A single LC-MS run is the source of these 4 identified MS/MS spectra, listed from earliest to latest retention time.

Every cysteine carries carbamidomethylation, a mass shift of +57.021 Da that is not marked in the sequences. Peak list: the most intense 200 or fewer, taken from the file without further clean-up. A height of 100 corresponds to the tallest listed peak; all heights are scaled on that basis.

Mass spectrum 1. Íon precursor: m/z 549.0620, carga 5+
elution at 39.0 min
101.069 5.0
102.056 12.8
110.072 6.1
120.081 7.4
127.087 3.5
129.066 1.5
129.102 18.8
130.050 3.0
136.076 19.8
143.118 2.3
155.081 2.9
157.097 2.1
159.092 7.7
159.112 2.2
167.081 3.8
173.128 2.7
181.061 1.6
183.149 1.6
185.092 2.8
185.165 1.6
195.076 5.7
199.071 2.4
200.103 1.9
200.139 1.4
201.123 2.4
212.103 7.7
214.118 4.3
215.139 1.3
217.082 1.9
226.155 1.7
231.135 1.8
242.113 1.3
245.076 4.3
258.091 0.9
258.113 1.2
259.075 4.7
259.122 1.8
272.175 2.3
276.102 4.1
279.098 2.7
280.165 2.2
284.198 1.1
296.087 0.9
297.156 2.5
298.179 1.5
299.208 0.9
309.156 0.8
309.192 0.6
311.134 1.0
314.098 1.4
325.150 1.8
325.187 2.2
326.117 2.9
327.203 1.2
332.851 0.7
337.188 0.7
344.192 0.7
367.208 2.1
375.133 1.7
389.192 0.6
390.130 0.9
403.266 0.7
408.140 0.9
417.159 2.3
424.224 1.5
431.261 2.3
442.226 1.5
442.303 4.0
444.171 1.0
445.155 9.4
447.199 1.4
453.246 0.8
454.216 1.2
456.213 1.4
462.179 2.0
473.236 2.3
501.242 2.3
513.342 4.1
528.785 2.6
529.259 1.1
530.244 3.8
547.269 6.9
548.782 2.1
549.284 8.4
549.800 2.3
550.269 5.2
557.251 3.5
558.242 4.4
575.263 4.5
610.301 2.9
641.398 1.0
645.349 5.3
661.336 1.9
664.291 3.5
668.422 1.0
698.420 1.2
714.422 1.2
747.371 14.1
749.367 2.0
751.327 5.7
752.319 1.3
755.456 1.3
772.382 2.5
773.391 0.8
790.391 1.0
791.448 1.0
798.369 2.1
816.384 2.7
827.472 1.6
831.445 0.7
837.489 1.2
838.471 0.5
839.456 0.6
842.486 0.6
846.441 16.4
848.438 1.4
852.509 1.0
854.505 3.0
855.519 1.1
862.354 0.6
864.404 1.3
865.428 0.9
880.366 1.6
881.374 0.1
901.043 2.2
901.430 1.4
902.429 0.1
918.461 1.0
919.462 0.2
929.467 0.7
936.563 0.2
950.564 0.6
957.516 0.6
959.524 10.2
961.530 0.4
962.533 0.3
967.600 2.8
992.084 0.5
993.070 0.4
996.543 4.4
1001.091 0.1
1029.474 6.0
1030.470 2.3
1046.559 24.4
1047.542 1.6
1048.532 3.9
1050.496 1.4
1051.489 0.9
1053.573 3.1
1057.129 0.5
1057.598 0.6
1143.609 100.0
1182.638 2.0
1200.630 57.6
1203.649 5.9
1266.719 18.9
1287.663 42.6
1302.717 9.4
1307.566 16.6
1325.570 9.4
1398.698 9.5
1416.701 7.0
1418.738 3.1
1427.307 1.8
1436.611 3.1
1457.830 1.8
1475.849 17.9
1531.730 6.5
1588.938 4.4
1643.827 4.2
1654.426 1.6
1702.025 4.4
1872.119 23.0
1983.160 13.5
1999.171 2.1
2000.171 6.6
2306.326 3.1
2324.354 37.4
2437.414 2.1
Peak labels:
| m/z | ion |
|---|---|
| 101.069 | a1 |
| 102.056 | immonium E |
| 110.072 | immonium H |
| 120.081 | immonium F |
| 127.087 | int(GP-CO) |
| 136.076 | immonium Y |
| 155.081 | int(GP) |
| 157.097 | int(PS-CO) |
| 159.092 | immonium W |
| 167.081 | int(PS-H2O) |
| 173.128 | int(IS-CO) |
| 185.092 | int(PS) |
| 199.071 | int(ES-H2O) |
| 201.123 | int(IS) |
| 212.103 | b2-CH4SO |
| 217.082 | int(ES) |
| 242.113 | int(SGP) |
| 245.076 | int(DE) |
| 258.091 | b2-H2O |
| 259.075 | b2-NH3 |
| 276.102 | b2 |
| 279.098 | int(YD) |
| 326.117 | y2 |
| 344.192 | int(SKQ) |
| 390.130 | int(EYD-H2O) |
| 408.140 | int(EYD) |
| 444.171 | b3-H2O |
| 445.155 | b3-NH3 |
| 454.216 | y3 |
| 462.179 | b3 |
| 473.236 | int(SKQE) |
| 547.269 | a4 |
| 557.251 | b4-H2O |
| 558.242 | b4-NH3 |
| 575.263 | b4 |
| 747.371 | y5 |
| 772.382 | b6-H2O |
| 773.391 | b6-H2O M+1 |
| 790.391 | b6 |
| 846.441 | y6 |
| 901.430 | b7-NH3 |
| 902.429 | b7-NH3 M+1 |
| 959.524 | y7 |
| 1029.474 | b8-H2O |
| 1030.470 | b8-H2O M+1 |
| 1046.559 | y8 |
| 1143.609 | y9 |
| 1200.630 | y10 |
| 1287.663 | y11 |
| 1307.566 | b10-H2O |
| 1325.570 | b10 |
| 1398.698 | y12-H2O |
| 1416.701 | y12 |
| 1436.611 | b11-H2O |
| 1531.730 | y13 |
Best hit: QM[Oxidation]WISKQEYDESGPSIVHRKCF
Certainty: high
Molecular formula: C120H181N33O37S2 | Observed mass: 2740.274 Da

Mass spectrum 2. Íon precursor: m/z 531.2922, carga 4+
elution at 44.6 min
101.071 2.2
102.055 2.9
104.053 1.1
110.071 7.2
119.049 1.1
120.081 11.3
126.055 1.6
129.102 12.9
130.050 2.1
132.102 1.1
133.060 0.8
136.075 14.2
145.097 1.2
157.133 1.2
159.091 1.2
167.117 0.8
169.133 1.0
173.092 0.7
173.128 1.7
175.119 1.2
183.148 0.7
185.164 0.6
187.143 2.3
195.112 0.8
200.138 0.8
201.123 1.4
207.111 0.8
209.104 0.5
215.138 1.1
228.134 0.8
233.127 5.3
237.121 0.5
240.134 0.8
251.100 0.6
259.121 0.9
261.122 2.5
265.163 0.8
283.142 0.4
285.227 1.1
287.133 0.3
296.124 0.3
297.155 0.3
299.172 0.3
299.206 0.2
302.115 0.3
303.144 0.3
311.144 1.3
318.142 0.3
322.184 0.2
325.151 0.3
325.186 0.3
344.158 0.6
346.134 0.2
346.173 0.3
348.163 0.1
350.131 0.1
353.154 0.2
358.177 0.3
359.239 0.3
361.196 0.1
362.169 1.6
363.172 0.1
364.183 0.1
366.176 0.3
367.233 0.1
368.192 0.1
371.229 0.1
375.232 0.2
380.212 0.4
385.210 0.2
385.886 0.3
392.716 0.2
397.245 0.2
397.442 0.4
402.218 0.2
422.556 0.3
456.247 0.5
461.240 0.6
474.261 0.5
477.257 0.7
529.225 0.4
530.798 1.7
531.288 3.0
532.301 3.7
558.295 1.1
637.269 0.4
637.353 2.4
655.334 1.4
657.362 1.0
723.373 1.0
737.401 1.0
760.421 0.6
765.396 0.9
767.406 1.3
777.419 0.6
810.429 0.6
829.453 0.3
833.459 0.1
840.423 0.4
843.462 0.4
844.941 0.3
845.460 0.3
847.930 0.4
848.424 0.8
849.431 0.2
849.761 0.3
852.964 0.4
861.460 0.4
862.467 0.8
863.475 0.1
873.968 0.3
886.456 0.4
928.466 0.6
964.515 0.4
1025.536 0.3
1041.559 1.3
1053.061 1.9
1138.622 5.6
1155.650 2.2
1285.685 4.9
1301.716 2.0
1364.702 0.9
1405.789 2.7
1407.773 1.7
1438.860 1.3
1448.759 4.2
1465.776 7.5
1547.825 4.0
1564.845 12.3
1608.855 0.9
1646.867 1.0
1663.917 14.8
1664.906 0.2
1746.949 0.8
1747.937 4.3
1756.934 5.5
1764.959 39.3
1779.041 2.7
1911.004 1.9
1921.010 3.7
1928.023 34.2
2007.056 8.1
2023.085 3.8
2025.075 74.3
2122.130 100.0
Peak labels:
| m/z | ion |
|---|---|
| 120.081 | immonium F |
| 136.075 | immonium Y |
| 167.117 | a2 |
| 173.128 | int(TV-CO) |
| 175.119 | y1 |
| 195.112 | b2 |
| 201.123 | int(TV) |
| 233.127 | int(PY-CO) |
| 261.122 | int(PY) |
| 344.158 | int(PYT-H2O) |
| 346.173 | int(YTV-H2O) |
| 358.177 | b3 |
| 359.239 | y3 |
| 362.169 | int(PYT) |
| 363.172 | int(PYT) M+1 |
| 364.183 | int(YTV) |
| 385.886 | y10+++ |
| 402.218 | y7++ |
| 461.240 | int(PYTV) |
| 531.288 | precursor++++ |
| 558.295 | b5 |
| 657.362 | b6 |
| 964.515 | y16++ |
| 1041.559 | y9-NH3 |
| 1138.622 | y10-NH3 |
| 1155.650 | y10 |
| 1285.685 | y11-NH3 |
| 1448.759 | y12-NH3 |
| 1465.776 | y12 |
| 1547.825 | y13-NH3 |
| 1564.845 | y13 |
| 1663.917 | y14 |
| 1746.949 | y15-H2O |
| 1747.937 | y15-NH3 |
| 1764.959 | y15 |
| 1911.004 | y16-NH3 |
| 1928.023 | y16 |
| 2007.056 | y17-H2O |
| 2025.075 | y17 |
| 2122.130 | precursor |
Best hit: PPYTVVYFPVRGRCAALR
Certainty: fairly high
Molecular formula: C98H152N28O23S | Observed mass: 2121.140 Da

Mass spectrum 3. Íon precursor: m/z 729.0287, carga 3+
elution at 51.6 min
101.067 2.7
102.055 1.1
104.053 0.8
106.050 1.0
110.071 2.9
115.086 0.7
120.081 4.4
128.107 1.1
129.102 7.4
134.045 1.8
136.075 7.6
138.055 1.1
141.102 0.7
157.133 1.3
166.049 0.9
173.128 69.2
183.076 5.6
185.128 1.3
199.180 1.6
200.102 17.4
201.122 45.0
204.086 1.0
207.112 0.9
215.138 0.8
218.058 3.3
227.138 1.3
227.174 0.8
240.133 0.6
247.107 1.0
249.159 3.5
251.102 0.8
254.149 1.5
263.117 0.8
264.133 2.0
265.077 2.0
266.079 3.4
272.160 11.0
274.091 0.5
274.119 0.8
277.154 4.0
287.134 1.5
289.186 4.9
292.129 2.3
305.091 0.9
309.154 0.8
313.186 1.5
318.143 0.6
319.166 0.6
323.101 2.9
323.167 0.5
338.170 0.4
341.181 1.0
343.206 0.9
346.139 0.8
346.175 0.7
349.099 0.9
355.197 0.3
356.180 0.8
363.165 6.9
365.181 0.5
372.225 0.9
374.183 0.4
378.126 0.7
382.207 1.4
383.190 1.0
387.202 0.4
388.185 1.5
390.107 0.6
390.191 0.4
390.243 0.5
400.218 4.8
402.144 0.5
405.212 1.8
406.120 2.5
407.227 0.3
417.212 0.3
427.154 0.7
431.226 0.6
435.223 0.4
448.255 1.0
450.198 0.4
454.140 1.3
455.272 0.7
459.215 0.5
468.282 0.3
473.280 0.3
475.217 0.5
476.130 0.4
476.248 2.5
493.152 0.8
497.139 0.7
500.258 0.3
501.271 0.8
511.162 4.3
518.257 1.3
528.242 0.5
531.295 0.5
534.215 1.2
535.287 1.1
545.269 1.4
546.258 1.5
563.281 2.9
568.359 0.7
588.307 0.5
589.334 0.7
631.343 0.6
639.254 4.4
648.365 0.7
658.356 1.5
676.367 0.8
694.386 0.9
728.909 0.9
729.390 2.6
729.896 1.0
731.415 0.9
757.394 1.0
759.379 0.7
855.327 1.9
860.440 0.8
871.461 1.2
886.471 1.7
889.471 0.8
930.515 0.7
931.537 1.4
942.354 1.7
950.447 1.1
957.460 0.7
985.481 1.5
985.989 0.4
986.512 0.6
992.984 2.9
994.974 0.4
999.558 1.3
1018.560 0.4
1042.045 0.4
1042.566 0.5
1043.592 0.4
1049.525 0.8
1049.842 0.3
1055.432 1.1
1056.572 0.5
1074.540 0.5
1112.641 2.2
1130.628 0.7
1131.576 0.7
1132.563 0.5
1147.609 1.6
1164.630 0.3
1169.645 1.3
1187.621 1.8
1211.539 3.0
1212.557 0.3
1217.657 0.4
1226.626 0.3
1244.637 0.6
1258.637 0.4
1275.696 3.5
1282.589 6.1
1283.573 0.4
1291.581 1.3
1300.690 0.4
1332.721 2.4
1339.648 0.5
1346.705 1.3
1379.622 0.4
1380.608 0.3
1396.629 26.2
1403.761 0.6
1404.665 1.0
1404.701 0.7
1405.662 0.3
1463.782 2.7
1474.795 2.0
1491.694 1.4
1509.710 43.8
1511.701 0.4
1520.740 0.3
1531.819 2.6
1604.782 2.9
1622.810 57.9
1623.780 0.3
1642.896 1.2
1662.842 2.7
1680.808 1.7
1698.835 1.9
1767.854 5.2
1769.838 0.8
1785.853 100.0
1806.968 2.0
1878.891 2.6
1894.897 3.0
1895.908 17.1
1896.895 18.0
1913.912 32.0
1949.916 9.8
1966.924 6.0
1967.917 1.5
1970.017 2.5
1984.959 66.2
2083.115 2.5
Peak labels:
| m/z | ion |
|---|---|
| 102.055 | immonium E |
| 104.053 | immonium M |
| 106.050 | y1 |
| 136.075 | immonium Y |
| 157.133 | int(LA-CO) |
| 173.128 | a2 |
| 185.128 | int(LA) |
| 199.180 | int(LI-CO) |
| 200.102 | int(AQ) |
| 201.122 | b2 |
| 218.058 | int(GC) |
| 227.174 | int(LI) |
| 249.159 | int(YL-CO) |
| 254.149 | b3-H2O |
| 264.133 | int(QY-CO) |
| 266.079 | y2 |
| 272.160 | b3 |
| 277.154 | int(YL) |
| 292.129 | int(QY) |
| 305.091 | y3-H2O |
| 313.186 | int(LAQ) |
| 323.101 | y3 |
| 349.099 | int(MGC) |
| 363.165 | int(AQY) |
| 372.225 | a4 |
| 374.183 | int(KGMG) |
| 382.207 | b4-H2O |
| 383.190 | b4-NH3 |
| 400.218 | b4 |
| 405.212 | int(QYL) |
| 406.120 | int(GMGC) |
| 454.140 | y4 |
| 455.272 | int(INAR) |
| 476.248 | int(LAQY) |
| 493.152 | y5-H2O |
| 511.162 | y5 |
| 535.287 | a5 |
| 545.269 | b5-H2O |
| 546.258 | b5-NH3 |
| 563.281 | b5 |
| 639.254 | y6 |
| 648.365 | a6 |
| 658.356 | b6-H2O |
| 676.367 | b6 |
| 855.327 | y8 |
| 886.471 | b8-NH3 |
| 942.354 | y9 |
| 957.460 | y17++ |
| 992.984 | y18++ |
| 1049.525 | y19++ |
| 1055.432 | y10 |
| 1130.628 | b10 |
| 1211.539 | y11 |
| 1282.589 | y12 |
| 1396.629 | y13 |
| 1491.694 | y14-H2O |
| 1509.710 | y14 |
| 1604.782 | y15-H2O |
| 1622.810 | y15 |
| 1767.854 | y16-H2O |
| 1785.853 | y16 |
| 1895.908 | y17-H2O |
| 1913.912 | y17 |
| 1966.924 | y18-H2O |
| 1967.917 | y18-H2O M+1 |
| 1984.959 | y18 |
Best hit: SLAQYLINARLSSEKGMGCS
Certainty: high
Molecular formula: C91H153N27O31S2 | Observed mass: 2184.064 Da

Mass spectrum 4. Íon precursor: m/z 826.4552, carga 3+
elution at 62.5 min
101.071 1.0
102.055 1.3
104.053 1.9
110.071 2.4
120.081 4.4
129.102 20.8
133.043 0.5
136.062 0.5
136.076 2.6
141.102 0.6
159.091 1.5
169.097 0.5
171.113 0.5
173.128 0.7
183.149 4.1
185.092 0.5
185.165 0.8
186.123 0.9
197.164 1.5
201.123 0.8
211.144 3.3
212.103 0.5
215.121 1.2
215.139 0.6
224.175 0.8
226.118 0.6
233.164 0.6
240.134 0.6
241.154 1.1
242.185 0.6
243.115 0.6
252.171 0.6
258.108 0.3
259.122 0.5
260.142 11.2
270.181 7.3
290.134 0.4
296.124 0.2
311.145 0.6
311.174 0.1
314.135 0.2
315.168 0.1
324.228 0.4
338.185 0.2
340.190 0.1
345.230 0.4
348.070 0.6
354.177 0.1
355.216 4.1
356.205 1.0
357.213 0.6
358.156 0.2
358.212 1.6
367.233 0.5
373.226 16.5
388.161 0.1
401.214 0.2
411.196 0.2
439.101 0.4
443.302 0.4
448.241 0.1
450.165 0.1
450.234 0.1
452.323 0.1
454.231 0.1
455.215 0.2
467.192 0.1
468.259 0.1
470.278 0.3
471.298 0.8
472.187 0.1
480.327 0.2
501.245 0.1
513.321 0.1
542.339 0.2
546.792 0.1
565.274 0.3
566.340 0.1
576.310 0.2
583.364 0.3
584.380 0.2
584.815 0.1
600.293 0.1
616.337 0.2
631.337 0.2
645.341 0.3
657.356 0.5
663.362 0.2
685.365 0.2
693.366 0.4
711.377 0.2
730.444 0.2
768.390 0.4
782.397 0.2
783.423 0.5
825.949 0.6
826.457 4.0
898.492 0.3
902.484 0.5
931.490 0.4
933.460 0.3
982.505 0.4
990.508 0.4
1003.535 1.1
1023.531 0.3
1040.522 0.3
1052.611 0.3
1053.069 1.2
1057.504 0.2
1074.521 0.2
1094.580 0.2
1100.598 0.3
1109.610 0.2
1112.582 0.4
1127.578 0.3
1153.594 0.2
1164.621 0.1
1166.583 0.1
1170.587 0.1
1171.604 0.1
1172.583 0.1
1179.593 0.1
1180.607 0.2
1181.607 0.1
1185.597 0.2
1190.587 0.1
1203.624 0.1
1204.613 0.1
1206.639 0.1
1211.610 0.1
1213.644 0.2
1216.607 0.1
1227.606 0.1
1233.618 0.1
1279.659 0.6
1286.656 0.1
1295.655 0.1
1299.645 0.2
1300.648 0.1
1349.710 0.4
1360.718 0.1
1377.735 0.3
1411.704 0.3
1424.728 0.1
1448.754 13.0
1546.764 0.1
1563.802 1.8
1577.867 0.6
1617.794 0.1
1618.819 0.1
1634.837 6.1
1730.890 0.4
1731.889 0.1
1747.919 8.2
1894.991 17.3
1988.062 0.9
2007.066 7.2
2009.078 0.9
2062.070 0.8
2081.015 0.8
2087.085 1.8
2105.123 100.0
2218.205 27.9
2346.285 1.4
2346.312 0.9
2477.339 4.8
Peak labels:
| m/z | ion |
|---|---|
| 104.053 | immonium M |
| 120.081 | immonium F |
| 141.102 | int(PA-CO) |
| 169.097 | int(PA) |
| 171.113 | y2-H2O |
| 183.149 | int(LP-CO) |
| 211.144 | int(LP) |
| 212.103 | int(NP) |
| 240.134 | int(PAA) |
| 242.185 | int(KL) |
| 243.115 | b2-NH3 |
| 258.108 | int(ADA) |
| 260.142 | b2 |
| 324.228 | int(LPI) |
| 345.230 | a3 |
| 354.177 | int(NPAA) |
| 355.216 | b3-H2O |
| 356.205 | b3-NH3 |
| 357.213 | y4 |
| 358.212 | int(PIF) |
| 373.226 | b3 |
| 452.323 | int(KLPI) |
| 454.231 | y5-NH3 |
| 470.278 | b4 |
| 471.298 | int(LPIF) |
| 566.340 | b5-NH3 |
| 583.364 | b5 |
| 657.356 | int(PIFIAD) |
| 782.397 | y15++ |
| 826.457 | precursor+++ |
| 902.484 | y9 |
| 1053.069 | y20++ |
| 1109.610 | b20++ |
| 1112.582 | y11-NH3 |
| 1213.644 | y12-NH3 |
| 1360.718 | y13-NH3 |
| 1377.735 | y13 |
| 1448.754 | y14 |
| 1546.764 | y15-NH3 |
| 1563.802 | y15 |
| 1617.794 | y16-NH3 |
| 1634.837 | y16 |
| 1730.890 | y17-NH3 |
| 1731.889 | y17-NH3 M+1 |
| 1747.919 | y17 |
| 1894.991 | y18 |
| 2087.085 | y20-H2O |
| 2105.123 | y20 |
| 2218.205 | b20 |
| 2346.285 | y22 |
| 2477.339 | precursor |
Best hit: MKLPIFIADAFTARAFRGNPAAV
Certainty: fairly high
Molecular formula: C115H181N31O28S | Observed mass: 2476.344 Da

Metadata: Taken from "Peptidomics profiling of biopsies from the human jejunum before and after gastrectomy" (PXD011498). organism=Homo sapiens. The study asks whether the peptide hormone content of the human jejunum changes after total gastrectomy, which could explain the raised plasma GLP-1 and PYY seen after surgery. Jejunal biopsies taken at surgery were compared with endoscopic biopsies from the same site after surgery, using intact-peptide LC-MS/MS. Sample details: material: jejunum biopsy tissue; extract: peptides, guanidine HCl homogenate, acetonitrile precipitation, HLB solid phase extraction, reduced and alkylated. Enzyme: none (no digestion step). The instrument used was Q Exactive.